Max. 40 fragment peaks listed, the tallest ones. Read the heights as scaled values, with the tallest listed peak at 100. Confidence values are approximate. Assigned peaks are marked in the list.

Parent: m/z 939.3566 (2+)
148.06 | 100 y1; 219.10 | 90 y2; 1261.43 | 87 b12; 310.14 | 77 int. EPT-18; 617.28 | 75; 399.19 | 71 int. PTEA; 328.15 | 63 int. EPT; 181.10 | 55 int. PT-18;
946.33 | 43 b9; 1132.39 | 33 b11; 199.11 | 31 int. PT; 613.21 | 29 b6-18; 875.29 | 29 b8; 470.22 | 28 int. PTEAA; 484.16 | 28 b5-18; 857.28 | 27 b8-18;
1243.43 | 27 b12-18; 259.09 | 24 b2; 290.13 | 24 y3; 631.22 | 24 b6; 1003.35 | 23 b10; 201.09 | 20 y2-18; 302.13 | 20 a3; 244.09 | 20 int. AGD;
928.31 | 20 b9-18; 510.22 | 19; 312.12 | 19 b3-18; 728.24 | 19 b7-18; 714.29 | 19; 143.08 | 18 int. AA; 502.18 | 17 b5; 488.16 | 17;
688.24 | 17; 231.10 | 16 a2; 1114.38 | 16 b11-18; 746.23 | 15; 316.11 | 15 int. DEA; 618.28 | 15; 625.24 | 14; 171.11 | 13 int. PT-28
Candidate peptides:
- EEAGDEDEAGEEPTEAAE (confident)
PTMs: none
Molecular formula: C73H108N18O40
Calculated monoisotopic mass: 1876.6970 Da
Mass error: +0.9 ppm
Cleavages seen: 11 of 17
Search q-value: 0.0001
Protein match: Large ribosomal subunit protein bL25 (rplY, A0A9R0P659)
Protein positions: 182-199
Stretches of unproven order: A3-D5, D7-E8, P13-E15

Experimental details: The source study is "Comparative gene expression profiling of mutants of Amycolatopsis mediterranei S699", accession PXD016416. In terms of species, the sample is from Amycolatopsis mediterranei S699. Cells lysed in SDS/DTT buffer with heat-freeze cycles and bead beating, acetone/TCA precipitation, trypsin digestion (in-solution or in-gel), nanoLC C18 reversed-phase with data-dependent MS/MS on an Orbitrap. Experimental condition: material: cells. Proteins were cut into peptides with trypsin. Mass spectrometer: Q Exactive.